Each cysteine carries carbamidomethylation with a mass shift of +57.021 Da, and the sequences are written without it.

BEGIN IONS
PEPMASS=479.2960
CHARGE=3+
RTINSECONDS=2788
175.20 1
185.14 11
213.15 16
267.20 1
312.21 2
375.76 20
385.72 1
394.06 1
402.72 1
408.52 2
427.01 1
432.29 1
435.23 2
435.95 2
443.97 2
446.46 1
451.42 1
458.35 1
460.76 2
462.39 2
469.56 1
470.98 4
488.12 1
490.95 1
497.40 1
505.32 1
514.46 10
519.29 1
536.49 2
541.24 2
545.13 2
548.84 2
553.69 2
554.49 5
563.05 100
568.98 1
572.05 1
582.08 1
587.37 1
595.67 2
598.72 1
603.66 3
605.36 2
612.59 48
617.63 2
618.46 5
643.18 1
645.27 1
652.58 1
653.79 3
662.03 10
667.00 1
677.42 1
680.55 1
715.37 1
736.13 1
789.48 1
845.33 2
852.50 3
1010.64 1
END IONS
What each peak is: 470.98: y9++ | 514.46: y10++ | 563.05: y11++ | 375.76: y11+++ | 612.59: y12++ | 662.03: y13++ | 213.15: b2 | 852.50: y8-NH3 | 185.14: a2
Possible peptides:
* IVVPSAPGRIVATR - confident, 99%
Mods: none
Elemental formula: C64H114N20O17
Species: Pogona vitticeps
Observed mass: 1434.866 Da
Residues whose order the peaks leave open: A6-R14

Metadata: The material is from Pogona vitticeps. Cleaved with trypsin. Spectra from Orbitrap Fusion Lumos. Fragment masses are of low resolution, good to about 0.5 m/z.